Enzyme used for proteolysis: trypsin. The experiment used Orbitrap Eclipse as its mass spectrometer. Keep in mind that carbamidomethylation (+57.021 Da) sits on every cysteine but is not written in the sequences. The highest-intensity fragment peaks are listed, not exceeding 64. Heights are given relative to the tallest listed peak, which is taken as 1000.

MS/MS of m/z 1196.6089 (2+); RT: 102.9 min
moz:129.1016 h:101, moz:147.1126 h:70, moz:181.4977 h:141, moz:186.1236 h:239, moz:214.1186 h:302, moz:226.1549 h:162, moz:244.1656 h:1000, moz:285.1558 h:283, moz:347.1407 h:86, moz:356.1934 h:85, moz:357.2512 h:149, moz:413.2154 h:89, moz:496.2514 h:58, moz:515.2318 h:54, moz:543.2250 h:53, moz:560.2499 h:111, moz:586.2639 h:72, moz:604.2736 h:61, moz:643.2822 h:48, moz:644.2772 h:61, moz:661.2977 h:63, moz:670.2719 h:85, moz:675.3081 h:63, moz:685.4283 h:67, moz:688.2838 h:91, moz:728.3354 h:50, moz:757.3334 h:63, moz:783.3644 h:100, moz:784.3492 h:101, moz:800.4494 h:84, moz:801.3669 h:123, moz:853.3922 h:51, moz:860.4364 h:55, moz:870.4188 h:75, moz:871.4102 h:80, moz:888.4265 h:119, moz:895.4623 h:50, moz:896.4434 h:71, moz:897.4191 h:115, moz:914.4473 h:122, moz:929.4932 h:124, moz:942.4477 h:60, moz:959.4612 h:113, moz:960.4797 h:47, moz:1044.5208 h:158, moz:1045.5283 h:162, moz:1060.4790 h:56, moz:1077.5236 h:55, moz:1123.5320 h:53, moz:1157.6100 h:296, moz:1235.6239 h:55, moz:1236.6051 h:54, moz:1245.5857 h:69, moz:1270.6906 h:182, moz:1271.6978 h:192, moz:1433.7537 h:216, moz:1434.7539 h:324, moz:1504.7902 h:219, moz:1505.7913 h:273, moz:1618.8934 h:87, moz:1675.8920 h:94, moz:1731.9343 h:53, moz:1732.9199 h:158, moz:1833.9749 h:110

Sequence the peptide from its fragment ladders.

The neutral mass calculated from the precursor m/z 1196.6089 and charge 2+ is 2391.203 Da.

From the C-terminus, the y series, with water plus one proton (19.018) as its origin:
y1 147.1126: +128.0948 = K
y2 244.1656: +97.0530 = P
y3 357.2512: +113.0856 = L/I
y 685.4283: +328.1771 = an unassigned stretch
y 800.4494: +115.0211 = D
y 929.4932: +129.0438 = E
y 1044.5208: +115.0276 = D
y 1157.6100: +113.0892 = L/I
y 1270.6906: +113.0806 = L/I
y 1433.7537: +163.0631 = Y
y 1504.7902: +71.0365 = A
Mass difference, last y ion to MH+: 887.42 = an unassigned stretch

b ions in order from the N-terminus, measured from a proton (1.007):
b2 214.1186: +213.1113 = a gap consistent with G + R, or N + V
b3 285.1558: +71.0372 = A
b4 356.1934: +71.0376 = A
b5 413.2154: +57.0220 = G
b6 560.2499: +147.0345 = M(+15.99)
b7 661.2977: +101.0478 = T
b 888.4265: +227.1288 = a gap consistent with A + R, or L/I + N, or Q + V
b 959.4612: +71.0347 = A

These singly charged ions give only part of the sequence: [gap 213.1113]AAGM(+15.99)T[gap 227.1288]AYLLDED[gap 328.1771]LPK. Leu and Ile weigh the same, so both are written L.

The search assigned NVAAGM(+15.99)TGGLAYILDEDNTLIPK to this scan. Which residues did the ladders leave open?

Gap 213.1113 -> NV (213.111)
Gap 227.1288 -> GGL (227.127)
Gap 328.1771 -> NTL (328.175)
The whole peptide comes to 2391.199 Da, against 2391.203 measured.

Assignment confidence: almost certain
Labelled peaks:
y1-H2O: 129.1016
y1: 147.1126
a2: 186.1236
b2: 214.1186
y2-H2O: 226.1549
y2: 244.1656
b3: 285.1558
int AAGM(+15.99): 347.1407
b4: 356.1934
y3: 357.2512
b5: 413.2154
b6-CH4SO: 496.2514
b6-NH3: 543.2250
b6: 560.2499
b7-H2O: 643.2822
b7-NH3: 644.2772
b7: 661.2977
y6: 685.4283
b9-H2O: 757.3334
y7: 800.4494
b10-H2O: 870.4188
b10: 888.4265
b11-CH4SO: 895.4623
y8: 929.4932
b11: 959.4612
y9: 1044.5208
y20-H2O^2: 1045.5283
y10: 1157.6100
y11: 1270.6906
y11 M+1: 1271.6978
y12: 1433.7537
y12 M+1: 1434.7539
y13: 1504.7902
y13 M+1: 1505.7913